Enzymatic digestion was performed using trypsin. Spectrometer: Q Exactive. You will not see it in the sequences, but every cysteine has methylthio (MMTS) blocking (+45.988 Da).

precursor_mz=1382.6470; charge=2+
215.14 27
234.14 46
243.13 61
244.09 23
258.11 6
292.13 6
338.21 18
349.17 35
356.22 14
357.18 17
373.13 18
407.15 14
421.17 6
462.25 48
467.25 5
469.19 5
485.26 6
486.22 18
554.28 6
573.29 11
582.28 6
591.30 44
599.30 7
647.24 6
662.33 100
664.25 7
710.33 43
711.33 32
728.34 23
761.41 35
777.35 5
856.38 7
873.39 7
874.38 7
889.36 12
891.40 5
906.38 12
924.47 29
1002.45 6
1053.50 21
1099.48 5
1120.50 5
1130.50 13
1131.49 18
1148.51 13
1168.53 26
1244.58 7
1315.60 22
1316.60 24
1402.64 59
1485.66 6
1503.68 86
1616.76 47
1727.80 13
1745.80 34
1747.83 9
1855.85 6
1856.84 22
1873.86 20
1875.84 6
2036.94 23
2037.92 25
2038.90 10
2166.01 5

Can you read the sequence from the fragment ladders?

At charge 2+, a precursor m/z of 1382.6470 gives a neutral mass of 2763.279 Da.

y series (read from the C-terminus; start 19.018, water plus a proton):
y2 234.14: +215.12 = tentatively K + S, order unknown
y3 349.17: +115.03 = D
y4 462.25: +113.08 = L/I
y5 591.30: +129.05 = E
y6 662.33: +71.03 = A
y7 761.41: +99.08 = V
y8 924.47: +163.06 = Y
y9 1053.50: +129.03 = E
y10 1168.53: +115.03 = D
y11 1315.60: +147.07 = F
y12 1402.64: +87.04 = S
y13 1503.68: +101.04 = T
y14 1616.76: +113.08 = L/I
y15 1745.80: +129.04 = E
y16 1873.86: +128.06 = Q
y17 2036.94: +163.08 = Y
Step from the last y ion to MH+: 727.35 = a gap (residues unknown)

b series, N-terminal residue first, counted from a proton (1.007):
b2 243.13: +242.12 = tentatively E + L/I, or K + N, order unknown
b3 356.22: +113.09 = L/I
b4 485.26: +129.04 = E
b5 599.30: +114.04 = N
b6 728.34: +129.04 = E
b7 891.40: +163.06 = Y
b9 1148.51: +257.11 = tentatively A + W, or E + Q, order unknown

Partial sequence: {242.12}LENEYQELTSFDEYVAELD{215.12}. Each L may be isoleucine.

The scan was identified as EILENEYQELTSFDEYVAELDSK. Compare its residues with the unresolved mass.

242.12 Da is EI, whose residues add up to 242.127.
215.12 Da is SK, whose residues add up to 215.127.
Whole peptide: calculated 2763.265 Da, measured 2763.279.

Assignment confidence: strong, 90%
Identified fragments:
ion	m/z
a2	215.14
y2	234.14
b2	243.13
internal-EN	244.09
internal-QE	258.11
internal-YQ	292.13
b3-H2O	338.21
y3	349.17
b3	356.22
internal-LEN	357.18
internal-ENE	373.13
internal-NEY	407.15
internal-EYQ	421.17
y4	462.25
b4-H2O	467.25
b4	485.26
internal-LENE	486.22
y5-H2O	573.29
b5-NH3	582.28
y5	591.30
b5	599.30
y6	662.33
b6-H2O	710.33
b6	728.34
y7	761.41
b7-NH3	874.38
b7	891.40
y8	924.47
b8-NH3	1002.45
y9	1053.50
a9	1120.50
b9-H2O	1130.50
b9-NH3	1131.49
b9	1148.51
y10	1168.53
b10-NH3	1244.58
y11	1315.60
y11 M+1	1316.60
y12	1402.64
y13-H2O	1485.66
y13	1503.68
y14	1616.76
y15-H2O	1727.80
y15	1745.80
y16-H2O	1855.85
y16-NH3	1856.84
y16	1873.86
y17	2036.94